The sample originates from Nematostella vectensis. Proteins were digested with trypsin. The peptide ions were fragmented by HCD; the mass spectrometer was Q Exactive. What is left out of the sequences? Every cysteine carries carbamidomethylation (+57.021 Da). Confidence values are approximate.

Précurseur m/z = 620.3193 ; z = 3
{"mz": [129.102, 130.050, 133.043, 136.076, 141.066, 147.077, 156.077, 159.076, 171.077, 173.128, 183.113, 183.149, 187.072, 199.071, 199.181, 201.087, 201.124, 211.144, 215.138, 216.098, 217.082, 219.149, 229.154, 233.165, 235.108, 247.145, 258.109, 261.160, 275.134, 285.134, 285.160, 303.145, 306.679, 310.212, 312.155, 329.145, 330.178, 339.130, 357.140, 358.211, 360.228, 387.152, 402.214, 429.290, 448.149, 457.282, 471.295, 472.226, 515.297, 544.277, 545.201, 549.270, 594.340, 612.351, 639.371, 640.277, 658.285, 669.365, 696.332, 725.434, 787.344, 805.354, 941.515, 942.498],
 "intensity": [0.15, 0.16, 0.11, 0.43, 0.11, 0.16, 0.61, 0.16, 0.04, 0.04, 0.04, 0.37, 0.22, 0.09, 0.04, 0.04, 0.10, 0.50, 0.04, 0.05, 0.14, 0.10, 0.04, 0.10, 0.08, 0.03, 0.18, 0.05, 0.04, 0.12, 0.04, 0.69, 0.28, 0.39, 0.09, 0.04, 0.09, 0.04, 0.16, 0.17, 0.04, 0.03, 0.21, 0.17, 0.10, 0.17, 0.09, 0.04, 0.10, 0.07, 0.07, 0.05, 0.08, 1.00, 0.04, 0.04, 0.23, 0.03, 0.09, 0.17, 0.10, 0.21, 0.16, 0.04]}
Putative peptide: ADCTPIFLSEIPLVFH
Confidence: very strong
Monoisotopic mass: 1857.9335 Da | Precursor mass error: +1.4 ppm | Matched intensity: 73% | Neutral mass: 1857.936 Da | Order not shown by the fragments: A1-D2, C3-T4, S9-E10
Ion assignments:
* 612.351 = y5
* 303.145 = y2
* 156.077 = y1
* 211.144 = int PI
* 310.212 = int PLV
* 183.149 = int PI-CO
* 306.679 = y5 2+
* 658.285 = b6
* 187.072 = b2
* 805.354 = b7
* 402.214 = y3
* 358.211 = int PIF
* 457.282 = int PLVF
* 725.434 = y6
* 941.515 = y8
* 159.076 = a2
* 217.082 = int SE
* 285.134 = y2-H2O
* 133.043 = Imm-C(cam)
* 219.149 = int VF-CO
* 787.344 = b7-H2O
* 233.165 = int IF-CO
* 515.297 = y4
* 201.124 = int LS
* 448.149 = b4
* 199.071 = int SE-H2O
* 471.295 = int PIFL
* 545.201 = b5
* 261.160 = int IF
* 183.113 = int LS-H2O
* 173.128 = int LS-CO
* 640.277 = b6-H2O
* 360.228 = int LVF
* 247.145 = int VF